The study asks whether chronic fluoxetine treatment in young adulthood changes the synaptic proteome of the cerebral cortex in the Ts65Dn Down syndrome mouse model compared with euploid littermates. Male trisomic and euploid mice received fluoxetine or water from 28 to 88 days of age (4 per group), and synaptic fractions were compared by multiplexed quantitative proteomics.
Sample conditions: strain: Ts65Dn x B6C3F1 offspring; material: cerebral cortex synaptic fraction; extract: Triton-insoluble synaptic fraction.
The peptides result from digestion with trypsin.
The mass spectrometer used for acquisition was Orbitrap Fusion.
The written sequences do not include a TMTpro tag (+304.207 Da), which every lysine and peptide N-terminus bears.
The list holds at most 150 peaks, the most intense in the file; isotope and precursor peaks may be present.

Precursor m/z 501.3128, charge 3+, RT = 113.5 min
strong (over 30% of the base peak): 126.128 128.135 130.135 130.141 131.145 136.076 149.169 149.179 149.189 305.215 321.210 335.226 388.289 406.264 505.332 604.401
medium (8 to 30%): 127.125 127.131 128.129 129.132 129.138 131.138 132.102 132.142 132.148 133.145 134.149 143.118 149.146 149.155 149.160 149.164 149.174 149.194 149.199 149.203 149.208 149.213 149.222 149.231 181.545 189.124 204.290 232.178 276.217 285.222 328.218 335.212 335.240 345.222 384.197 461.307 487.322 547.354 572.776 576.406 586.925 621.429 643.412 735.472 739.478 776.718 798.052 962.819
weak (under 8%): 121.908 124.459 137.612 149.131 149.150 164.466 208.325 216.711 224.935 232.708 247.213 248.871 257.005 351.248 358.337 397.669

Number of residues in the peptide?
A total of 8 residues.

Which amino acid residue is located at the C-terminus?
L/I, leucine or isoleucine.

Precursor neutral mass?
The calculation (m/z − 1.00728) × 3 returns 1500.917 Da.

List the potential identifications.
- TVVYNKGL [0.99]

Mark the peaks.
mz,ion
126.128,reporter ion
127.125,reporter ion
127.131,reporter ion
128.129,reporter ion
128.135,reporter ion
129.132,reporter ion
129.138,reporter ion
130.135,reporter ion
130.141,reporter ion
131.138,reporter ion
131.145,reporter ion
132.142,reporter ion
132.148,reporter ion
133.145,reporter ion
134.149,reporter ion
136.076,Imm-Y
189.124,y2
305.215,tag ion
406.264,b1
487.322,b2-H2O
505.332,b2
576.406,a3
604.401,b3
621.429,y3
735.472,y4

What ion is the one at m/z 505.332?
m/z 505.332 corresponds to b2, i.e. the first 2 residues (TV), charge 1+.

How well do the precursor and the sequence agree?
The error is +0.3 ppm, given a calculated m/z of 501.3126.

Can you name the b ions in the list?
b1, b2 and b3.

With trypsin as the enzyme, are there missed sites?
Yes, 1: after K6.